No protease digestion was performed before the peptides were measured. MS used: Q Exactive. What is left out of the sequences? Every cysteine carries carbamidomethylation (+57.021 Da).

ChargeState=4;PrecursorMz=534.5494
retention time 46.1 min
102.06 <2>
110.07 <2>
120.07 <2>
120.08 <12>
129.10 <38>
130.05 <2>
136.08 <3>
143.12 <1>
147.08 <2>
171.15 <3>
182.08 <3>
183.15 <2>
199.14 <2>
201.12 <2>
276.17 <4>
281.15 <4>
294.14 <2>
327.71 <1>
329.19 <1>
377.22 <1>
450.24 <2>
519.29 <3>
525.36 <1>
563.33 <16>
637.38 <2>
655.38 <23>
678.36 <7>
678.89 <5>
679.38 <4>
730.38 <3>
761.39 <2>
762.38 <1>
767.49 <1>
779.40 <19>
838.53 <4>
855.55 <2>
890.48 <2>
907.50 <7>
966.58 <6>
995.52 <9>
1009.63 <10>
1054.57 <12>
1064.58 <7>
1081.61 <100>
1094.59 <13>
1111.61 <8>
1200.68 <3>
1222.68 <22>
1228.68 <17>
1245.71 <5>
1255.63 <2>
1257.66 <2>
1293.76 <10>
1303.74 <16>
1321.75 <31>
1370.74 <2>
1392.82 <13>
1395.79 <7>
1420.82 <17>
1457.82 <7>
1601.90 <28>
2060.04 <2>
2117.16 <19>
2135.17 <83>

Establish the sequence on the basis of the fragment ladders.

Neutral mass 2134.168 Da (precursor m/z 534.5494, 4+).

Here is the y series, read from the C-terminus and starting from water plus a proton (19.018):
y1 147.08: +128.06 = Q
y2 294.14: +147.06 = F
y3 450.24: +156.10 = R
y4 563.33: +113.09 = L/I
y5 678.36: +115.03 = D
y6 779.40: +101.04 = T
y7 907.50: +128.10 = K
y8 1054.57: +147.07 = F
Step from the last y ion to MH+: 1080.61 = residues not identified by this step

b ladder (N-terminus first), start = proton (1.007):
b 525.36: +524.35 = residues not identified by this step
b 767.49: +242.13 = a gap (could be E + L/I, or K + N, in either order)
b 838.53: +71.04 = A
b 966.58: +128.05 = Q
b 1081.61: +115.03 = D
b 1228.68: +147.07 = F
b 1457.82: +229.14 = a gap (could be K + T, in either order)

Together the steps give <gap 524.35><gap 242.13>AQDFKTDLRFQ, with each open stretch written as its mass. L stands for leucine or isoleucine, which have the same mass.

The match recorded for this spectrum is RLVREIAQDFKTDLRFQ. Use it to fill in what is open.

524.35 = RLVR (calculated 524.355)
242.13 = EI (calculated 242.127)
Peptide mass: 2134.165 Da (calculated).

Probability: 0.99
Peak assignments: 147.08: y1 | 294.14: y2 | 450.24: y3 | 563.33: y4 | 678.36: y5 | 779.40: y6 | 907.50: y7 | 1054.57: y8 | 525.36: b4 | 327.71: b5(2+) | 767.49: b6 | 838.53: b7 | 966.58: b8 | 1081.61: b9 | 1228.68: b10 | 678.89: b11(2+) | 1457.82: b12 | 130.05: y1-17 | 761.39: y6-18 | 762.38: y6-17 | 890.48: y7-17 | 637.38: b5-17 | 1064.58: b9-17 | 1200.68: a10 | 2135.17: prec | 377.22: int. FKT | 102.06: Imm-E | 120.08: Imm-F